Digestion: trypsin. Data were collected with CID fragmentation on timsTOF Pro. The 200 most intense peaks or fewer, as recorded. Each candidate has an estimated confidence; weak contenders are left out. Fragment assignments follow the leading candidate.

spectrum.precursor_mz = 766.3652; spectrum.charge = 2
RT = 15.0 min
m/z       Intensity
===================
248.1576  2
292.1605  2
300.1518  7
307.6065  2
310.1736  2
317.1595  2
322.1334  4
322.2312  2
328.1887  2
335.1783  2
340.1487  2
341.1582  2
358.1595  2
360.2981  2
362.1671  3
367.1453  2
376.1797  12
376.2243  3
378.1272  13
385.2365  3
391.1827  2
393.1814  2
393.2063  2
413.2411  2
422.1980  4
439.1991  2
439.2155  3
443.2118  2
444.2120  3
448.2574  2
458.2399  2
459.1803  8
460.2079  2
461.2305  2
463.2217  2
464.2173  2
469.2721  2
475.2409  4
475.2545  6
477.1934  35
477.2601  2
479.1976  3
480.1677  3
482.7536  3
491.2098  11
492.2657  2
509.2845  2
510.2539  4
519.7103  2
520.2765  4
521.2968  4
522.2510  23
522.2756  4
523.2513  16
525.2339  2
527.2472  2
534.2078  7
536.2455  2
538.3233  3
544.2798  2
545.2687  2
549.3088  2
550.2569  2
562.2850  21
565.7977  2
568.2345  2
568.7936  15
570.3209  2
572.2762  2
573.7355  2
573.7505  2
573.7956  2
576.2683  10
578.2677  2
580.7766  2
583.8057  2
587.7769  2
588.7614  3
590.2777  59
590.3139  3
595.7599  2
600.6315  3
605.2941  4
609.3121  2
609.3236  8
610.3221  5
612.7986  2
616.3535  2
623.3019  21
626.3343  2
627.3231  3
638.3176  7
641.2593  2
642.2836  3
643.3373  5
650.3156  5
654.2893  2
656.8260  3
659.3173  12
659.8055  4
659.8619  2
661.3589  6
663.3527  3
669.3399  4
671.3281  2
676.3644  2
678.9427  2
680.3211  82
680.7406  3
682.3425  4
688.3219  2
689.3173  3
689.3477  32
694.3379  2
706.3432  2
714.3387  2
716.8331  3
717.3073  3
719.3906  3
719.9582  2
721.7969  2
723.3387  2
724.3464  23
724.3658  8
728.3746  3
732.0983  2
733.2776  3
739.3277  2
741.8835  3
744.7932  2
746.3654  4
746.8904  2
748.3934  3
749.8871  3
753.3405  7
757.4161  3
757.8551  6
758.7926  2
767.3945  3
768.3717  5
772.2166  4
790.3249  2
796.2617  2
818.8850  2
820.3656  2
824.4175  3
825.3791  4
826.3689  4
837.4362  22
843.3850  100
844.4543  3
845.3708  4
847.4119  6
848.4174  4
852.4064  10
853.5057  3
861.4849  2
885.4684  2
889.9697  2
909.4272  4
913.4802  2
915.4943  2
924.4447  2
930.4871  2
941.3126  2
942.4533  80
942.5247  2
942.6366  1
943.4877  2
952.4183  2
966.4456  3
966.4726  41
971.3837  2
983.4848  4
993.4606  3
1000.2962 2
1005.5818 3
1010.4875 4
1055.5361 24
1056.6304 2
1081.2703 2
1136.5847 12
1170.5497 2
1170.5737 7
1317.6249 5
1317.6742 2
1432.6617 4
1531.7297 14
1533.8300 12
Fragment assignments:
310.1736,y2
522.2510,y4
623.3019,y5
680.3211,y6
843.3850,y7
422.1980,y7^2
942.4533,y8
1055.5361,y9
1170.5737,y10
1317.6249,y11
659.3173,y11^2
1432.6617,y12
716.8331,y12^2
362.1671,b3
477.1934,b4
590.2777,b5
689.3477,b6
852.4064,b7
909.4272,b8
1010.4875,b9
605.2941,y5-18
825.3791,y7-18
826.3689,y7-17
924.4447,y8-18
463.2217,y8-17^2
650.3156,y11-18^2
459.1803,b4-18
572.2762,b5-18
671.3281,b6-18
562.2850,a5
824.4175,a7
757.8551,p-17^2
1531.7297,p
376.2243,internal IVY
378.1272,internal DFD
475.2545,internal FDIV
491.2098,internal DFDI
523.2513,y4 13C
Interpretation: VDFDIVYGTPDYK
Reliability: almost certain, 99%
Modified residues: none | Elemental formula: C72H102N14O23 | Precursor mass error: -5.5 ppm | Neutral mass: 1530.716 Da | Peptide ends: one end was not made by the enzyme